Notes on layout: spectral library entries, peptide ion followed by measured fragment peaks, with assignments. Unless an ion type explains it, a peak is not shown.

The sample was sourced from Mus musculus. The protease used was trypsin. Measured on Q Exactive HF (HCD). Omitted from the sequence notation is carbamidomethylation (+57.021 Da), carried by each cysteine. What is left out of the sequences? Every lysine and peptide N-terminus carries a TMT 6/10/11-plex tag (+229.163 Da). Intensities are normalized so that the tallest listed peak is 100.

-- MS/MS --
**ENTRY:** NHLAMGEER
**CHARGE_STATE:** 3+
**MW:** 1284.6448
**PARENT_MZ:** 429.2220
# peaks
344.213[100] <b1>
481.272[83] <b2>
453.277[56] <a2>
230.170[52] <tag ion>
175.119[44] <y1>
304.161[28] <y2>
692.303[26] <y6>
316.218[24] <a1>
621.266[23] <y5>
158.092[21] <y1-NH3>
490.225[17] <y4>
187.071[12] <internal-GE>
464.246[11] <b2-NH3>
287.135[11] <y2-NH3>
241.140[10] <b2(2+)>
203.085[7] <internal-AM>
175.090[6] <internal-AM-CO>
473.199[6] <y4-NH3>
159.076[6] <internal-GE-CO>
189.069[6] <internal-MG>
316.114[6] <internal-GEE>
318.112[5] <internal-MGE>
259.093[4] <internal-EE>
Conf.: very high

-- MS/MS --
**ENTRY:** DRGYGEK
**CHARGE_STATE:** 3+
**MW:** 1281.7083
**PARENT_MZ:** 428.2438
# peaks
136.076[100] <Y immonium>
230.170[58] <tag ion>
541.293[49] <b3-NH3>
376.275[48] <y1>
562.340[39] <y3>
345.197[19] <b1>
484.272[16] <b2-NH3>
505.319[12] <y2>
704.357[10] <b4-NH3>
761.379[9] <b5-NH3>
725.403[5] <y4>
251.153[5] <b2(2+)>
487.308[5] <y2-H2O>
544.329[5] <y3-H2O>
782.427[5] <y5>
454.227[4] <b6(2+)>
907.447[4] <b6>
Conf.: very high

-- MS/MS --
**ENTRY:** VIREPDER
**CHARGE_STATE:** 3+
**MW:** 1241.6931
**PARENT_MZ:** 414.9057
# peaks
304.161[100] <y2>
175.119[47] <y1>
329.238[36] <b1>
230.170[26] <tag ion>
516.241[16] <y4>
301.243[13] <a1>
442.323[12] <b2>
581.398[11] <b3-NH3>
158.092[10] <y1-NH3>
470.277[10] <b6(2+)>
287.135[9] <y2-NH3>
710.440[8] <b4-NH3>
419.188[8] <y3>
286.151[8] <y2-H2O>
209.092[6] <internal-EP-H2O>
213.087[6] <internal-PD>
227.103[6] <internal-EP>
627.273[4] <y5-H2O>
784.358[4] <y6-NH3>
645.284[4] <y5>
299.716[3] <b3(2+)>
157.108[3] <y1-H2O>
342.129[3] <internal-EPD>
897.441[3] <y7-NH3>
498.231[3] <y4-H2O>
258.624[3] <y4(2+)>
402.162[3] <y3-NH3>
245.077[2] <internal-DE>
Conf.: very high

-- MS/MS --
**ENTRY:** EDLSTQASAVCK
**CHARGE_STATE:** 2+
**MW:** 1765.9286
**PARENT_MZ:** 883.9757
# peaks
230.170[100] <tag ion>
474.240[86] <b2>
536.307[34] <y2>
376.275[29] <y1>
587.324[20] <b3>
359.212[18] <b1>
674.356[17] <b4>
793.443[16] <y5>
331.217[15] <a1>
635.375[14] <y3>
903.463[12] <b6>
706.412[10] <y4>
775.403[8] <b5>
757.393[8] <b5-H2O>
1114.559[8] <b9-H2O>
1061.530[8] <b8>
1132.566[7] <b9>
747.410[7] <a5>
974.500[7] <b7>
875.467[7] <a6>
864.479[4] <y6>
1180.616[4] <y9>
1043.519[4] <b8-H2O>
230.114[4] <internal-TQ>
212.103[4] <internal-TQ-H2O>
946.503[4] <a7>
1093.585[4] <y8>
1231.628[3] <b10>
992.538[3] <y7>
133.043[2] <C(cam) immonium>
646.361[2] <a4>
Conf.: very high

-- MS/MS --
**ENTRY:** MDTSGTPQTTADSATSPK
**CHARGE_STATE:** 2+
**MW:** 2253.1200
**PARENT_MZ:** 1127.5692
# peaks
473.329[100] <y2>
230.170[90] <tag ion>
476.238[50] <b2>
822.387[33] <b6>
794.392[33] <a6>
721.339[29] <b5>
560.361[27] <y3>
376.275[26] <y1>
819.478[26] <y6>
664.318[18] <b4>
661.409[17] <y4>
361.211[16] <b1>
226.119[14] <internal-PQ>
333.216[14] <a1>
577.286[14] <b3>
1047.500[12] <b8>
804.377[11] <b6-H2O>
1432.744[9] <y12>
732.443[7] <y5>
549.290[7] <a3>
1435.655[7] <b12>
309.155[7] <internal-TPQ-H2O>
636.323[7] <a4>
1106.587[6] <y9>
1148.545[6] <b9>
327.166[6] <internal-TPQ>
934.505[6] <y7>
614.278[5] <internal-PQTTAD>
542.350[5] <y3-H2O>
1005.539[2] <y8>
801.466[2] <y6-H2O>
1207.631[2] <y10>
703.330[2] <b5-H2O>
1019.503[2] <a8>
1231.578[2] <b10-H2O>
693.343[2] <a5>
643.398[2] <y4-H2O>
1417.640[2] <b12-H2O>
1593.737[2] <b14>
559.274[2] <b3-H2O>
Conf.: very high